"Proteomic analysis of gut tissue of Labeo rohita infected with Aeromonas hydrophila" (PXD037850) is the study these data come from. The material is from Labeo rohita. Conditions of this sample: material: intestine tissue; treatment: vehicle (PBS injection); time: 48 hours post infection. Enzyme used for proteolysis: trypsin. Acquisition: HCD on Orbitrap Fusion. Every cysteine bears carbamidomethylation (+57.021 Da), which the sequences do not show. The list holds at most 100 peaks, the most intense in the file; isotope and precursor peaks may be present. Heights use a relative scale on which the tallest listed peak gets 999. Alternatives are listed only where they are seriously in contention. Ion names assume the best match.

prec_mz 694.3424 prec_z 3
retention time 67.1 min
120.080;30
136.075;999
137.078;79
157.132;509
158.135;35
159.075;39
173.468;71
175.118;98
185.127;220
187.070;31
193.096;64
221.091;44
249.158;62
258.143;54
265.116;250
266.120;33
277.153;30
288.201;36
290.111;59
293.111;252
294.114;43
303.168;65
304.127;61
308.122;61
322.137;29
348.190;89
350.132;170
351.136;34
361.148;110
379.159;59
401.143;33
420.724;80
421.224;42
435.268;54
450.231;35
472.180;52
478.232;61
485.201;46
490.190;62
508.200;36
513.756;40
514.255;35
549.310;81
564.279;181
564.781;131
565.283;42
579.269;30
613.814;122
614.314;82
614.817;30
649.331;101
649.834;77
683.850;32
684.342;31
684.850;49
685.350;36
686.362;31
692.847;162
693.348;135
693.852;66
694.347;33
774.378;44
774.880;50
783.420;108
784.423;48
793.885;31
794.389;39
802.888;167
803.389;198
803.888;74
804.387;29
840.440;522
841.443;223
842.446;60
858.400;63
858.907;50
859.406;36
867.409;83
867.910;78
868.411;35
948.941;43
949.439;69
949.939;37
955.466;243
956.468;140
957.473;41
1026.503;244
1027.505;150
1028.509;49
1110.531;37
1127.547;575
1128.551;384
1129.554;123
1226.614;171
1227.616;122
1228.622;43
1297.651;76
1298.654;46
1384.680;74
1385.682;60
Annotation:
F immonium: 120.08
Y immonium: 136.08
Y immonium+i: 137.08
a(2): 157.13
a(2)+i: 158.14
int(SA): 159.08
y(1): 175.12
b(2): 185.13
int(EG): 187.07
int(GY-CO): 193.10
int(GY): 221.09
int(LY-CO): 249.16
int(SAV): 258.14
int(YE-CO): 265.12
int(YE-CO)+i: 266.12
int(LY): 277.15
y(2): 288.20
int(GYS-H2O): 290.11
int(YE): 293.11
int(YE)+i: 294.11
int(YSA-H2O): 304.13
int(GYS): 308.12
int(YSA): 322.14
b(3): 348.19
int(YEG): 350.13
int(YEG)+i: 351.14
int(GYSA): 379.16
y(7)^2: 420.72
y(7)^2+i: 421.22
y(3): 435.27
y(9)^2: 513.76
y(9)^2+i: 514.26
y(4): 549.31
y(10)^2: 564.28
y(10)^2+i: 564.78
y(10)^2+2i: 565.28
y(11)^2: 613.81
y(11)^2+i: 614.31
y(11)^2+2i: 614.82
y(12)^2: 649.33
y(12)^2+i: 649.83
y(14)^2: 774.38
y(14)^2+i: 774.88
y(6): 783.42
y(6)+i: 784.42
y(15)-H2O^2: 793.89
y(15)-H2O^2+i: 794.39
y(15)^2: 802.89
y(15)^2+i: 803.39
y(15)^2+2i: 803.89
y(15)^2+3i: 804.39
y(7): 840.44
y(7)+i: 841.44
y(7)+2i: 842.45
y(16)-H2O^2: 858.40
y(16)-H2O^2+i: 858.91
y(16)-H2O^2+2i: 859.41
y(16)^2: 867.41
y(16)^2+i: 867.91
y(16)^2+2i: 868.41
y(17)^2: 948.94
y(17)^2+i: 949.44
y(17)^2+2i: 949.94
y(8): 955.47
y(8)+i: 956.47
y(8)+2i: 957.47
y(9): 1026.50
y(9)+i: 1027.51
y(9)+2i: 1028.51
y(10)-NH3: 1110.53
y(10): 1127.55
y(10)+i: 1128.55
y(10)+2i: 1129.55
y(11): 1226.61
y(11)+i: 1227.62
y(11)+2i: 1228.62
y(12): 1297.65
y(12)+i: 1298.65
y(13): 1384.68
y(13)+i: 1385.68
Peptide call: ALYEGYSAVTADGPHNFLR (prob. 99%)
Modifications: none
Mass error: +1.9 ppm
Bonds covered: 16 of 18
Order not shown by the fragments: A1-L2, P14-H15